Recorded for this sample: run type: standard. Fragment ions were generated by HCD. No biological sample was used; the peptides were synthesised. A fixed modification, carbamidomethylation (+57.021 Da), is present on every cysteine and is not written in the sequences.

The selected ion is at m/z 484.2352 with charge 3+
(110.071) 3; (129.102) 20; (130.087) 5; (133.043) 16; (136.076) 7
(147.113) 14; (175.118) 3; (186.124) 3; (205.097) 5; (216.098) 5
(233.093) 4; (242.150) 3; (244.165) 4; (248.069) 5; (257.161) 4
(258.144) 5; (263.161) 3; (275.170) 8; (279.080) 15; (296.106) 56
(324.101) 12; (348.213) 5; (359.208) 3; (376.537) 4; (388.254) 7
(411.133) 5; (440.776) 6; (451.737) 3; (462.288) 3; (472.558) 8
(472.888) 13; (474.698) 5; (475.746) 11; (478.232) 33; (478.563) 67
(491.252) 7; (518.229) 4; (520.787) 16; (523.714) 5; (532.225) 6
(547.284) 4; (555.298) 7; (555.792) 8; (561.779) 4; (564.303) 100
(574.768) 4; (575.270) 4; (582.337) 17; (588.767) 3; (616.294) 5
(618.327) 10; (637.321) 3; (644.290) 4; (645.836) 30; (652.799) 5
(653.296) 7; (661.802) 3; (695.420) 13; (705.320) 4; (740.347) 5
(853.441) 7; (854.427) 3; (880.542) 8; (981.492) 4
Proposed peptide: CYSCGKLGHIQK
Confidence: 99%
Alternatives: n/a
Molecular formula: C61H99N19O18S2 | Calculated mass: 1449.6857 Da | Error: -1.3 ppm | Measured neutral mass: 1449.684 Da | Order not fixed by the main ion series: G5-K6
Ion assignments:
147.113 y1
275.170 y2
388.254 y3
263.161 y4^2
582.337 y5
695.420 y6
348.213 y6^2
880.542 y8
440.776 y8^2
520.787 y9^2
564.303 y10^2
376.537 y10^3
645.836 y11^2
324.101 b2
411.133 b3
532.225 b9^2
588.767 b10^2
652.799 b11^2
129.102 y1-H2O
130.087 y1-NH3
257.161 y2-H2O
258.144 y2-NH3
555.298 y10-H2O^2
555.792 y10-NH3^2
637.321 y11-NH3^2
523.714 b9-NH3^2
644.290 b11-NH3^2
133.043 a1
296.106 a2
478.232 parent-H2O^3
478.563 parent-NH3^3
186.124 int(GK)
242.150 int(IQ)
248.069 int(SC)
110.071 imm. H
136.076 imm. Y
653.296 b11^2+i